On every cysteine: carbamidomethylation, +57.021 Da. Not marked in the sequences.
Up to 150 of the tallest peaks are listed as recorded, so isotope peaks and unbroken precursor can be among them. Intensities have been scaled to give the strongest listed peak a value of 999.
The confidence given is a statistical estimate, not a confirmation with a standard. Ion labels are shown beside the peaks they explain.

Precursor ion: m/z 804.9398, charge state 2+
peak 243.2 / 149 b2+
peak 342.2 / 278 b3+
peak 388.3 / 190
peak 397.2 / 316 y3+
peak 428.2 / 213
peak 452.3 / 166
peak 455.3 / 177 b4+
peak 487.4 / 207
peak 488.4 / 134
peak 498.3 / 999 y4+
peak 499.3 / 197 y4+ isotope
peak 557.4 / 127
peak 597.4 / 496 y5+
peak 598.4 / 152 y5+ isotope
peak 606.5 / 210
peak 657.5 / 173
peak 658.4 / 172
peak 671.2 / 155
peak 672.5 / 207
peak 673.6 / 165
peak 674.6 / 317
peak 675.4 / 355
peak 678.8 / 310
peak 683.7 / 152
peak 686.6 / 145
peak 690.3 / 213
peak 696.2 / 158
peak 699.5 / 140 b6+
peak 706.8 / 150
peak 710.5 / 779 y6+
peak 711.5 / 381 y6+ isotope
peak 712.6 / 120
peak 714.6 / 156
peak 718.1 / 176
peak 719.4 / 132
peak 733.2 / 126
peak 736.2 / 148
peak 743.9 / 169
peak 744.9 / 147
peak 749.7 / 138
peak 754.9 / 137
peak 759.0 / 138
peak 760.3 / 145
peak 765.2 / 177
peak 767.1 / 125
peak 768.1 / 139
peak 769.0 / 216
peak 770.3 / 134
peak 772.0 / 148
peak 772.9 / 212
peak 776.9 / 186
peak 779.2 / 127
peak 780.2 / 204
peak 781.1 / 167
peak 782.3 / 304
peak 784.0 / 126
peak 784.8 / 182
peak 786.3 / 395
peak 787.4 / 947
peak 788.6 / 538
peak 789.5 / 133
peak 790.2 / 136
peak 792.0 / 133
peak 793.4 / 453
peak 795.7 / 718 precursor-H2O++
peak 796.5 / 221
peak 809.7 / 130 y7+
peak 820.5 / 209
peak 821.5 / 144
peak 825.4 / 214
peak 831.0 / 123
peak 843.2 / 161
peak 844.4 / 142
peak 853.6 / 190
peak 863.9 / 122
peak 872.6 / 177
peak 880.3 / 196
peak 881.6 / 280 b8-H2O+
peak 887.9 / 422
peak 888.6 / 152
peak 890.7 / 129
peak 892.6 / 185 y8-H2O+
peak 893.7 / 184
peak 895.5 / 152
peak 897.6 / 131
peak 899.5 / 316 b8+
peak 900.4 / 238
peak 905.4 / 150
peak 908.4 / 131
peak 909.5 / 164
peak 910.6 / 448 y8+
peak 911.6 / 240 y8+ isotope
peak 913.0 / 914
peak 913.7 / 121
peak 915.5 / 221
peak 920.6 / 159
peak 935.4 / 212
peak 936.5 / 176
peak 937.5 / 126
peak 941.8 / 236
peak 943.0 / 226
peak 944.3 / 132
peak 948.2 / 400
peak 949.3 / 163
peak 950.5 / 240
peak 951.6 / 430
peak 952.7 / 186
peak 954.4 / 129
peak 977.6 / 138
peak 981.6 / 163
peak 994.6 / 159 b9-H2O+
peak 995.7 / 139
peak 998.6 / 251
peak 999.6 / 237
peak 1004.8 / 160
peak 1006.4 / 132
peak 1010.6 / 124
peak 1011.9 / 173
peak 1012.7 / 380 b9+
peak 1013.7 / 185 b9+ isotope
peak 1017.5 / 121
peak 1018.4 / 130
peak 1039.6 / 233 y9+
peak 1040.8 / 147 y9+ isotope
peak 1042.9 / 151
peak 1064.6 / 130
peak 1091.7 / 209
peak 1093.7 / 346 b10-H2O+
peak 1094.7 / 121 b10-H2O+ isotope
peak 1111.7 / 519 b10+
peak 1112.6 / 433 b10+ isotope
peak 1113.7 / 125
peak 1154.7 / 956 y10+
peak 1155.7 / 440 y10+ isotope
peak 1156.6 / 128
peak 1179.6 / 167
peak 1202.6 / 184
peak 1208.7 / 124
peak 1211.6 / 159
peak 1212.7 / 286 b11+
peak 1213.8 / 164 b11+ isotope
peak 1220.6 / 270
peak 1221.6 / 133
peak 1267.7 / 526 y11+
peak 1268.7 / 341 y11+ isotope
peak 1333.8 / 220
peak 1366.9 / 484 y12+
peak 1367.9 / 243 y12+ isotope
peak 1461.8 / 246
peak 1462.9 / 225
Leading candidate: LEVIDETVLVTYSK
Certainty: high, 99%
PTMs: none | Molecular formula: C73H121N15O25 | Theoretical neutral mass: 1607.8658 Da | Precursor mass error: -0.5 ppm | Share of listed intensity explained: 35% | Protein match: Cation-independent mannose-6-phosphate receptor (Igf2r, G3V824) | Species: Rattus norvegicus | Precursor neutral mass: 1607.865 Da

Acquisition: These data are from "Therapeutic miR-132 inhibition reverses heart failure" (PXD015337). The material is from Rattus norvegicus. Sample conditions: material: neonatal rat cardiomyocytes, membrane protein fraction. Protease for the digest: trypsin. The peptides were measured on Orbitrap Fusion Lumos. Fragments were measured at unit resolution, so match them within 0.5 m/z.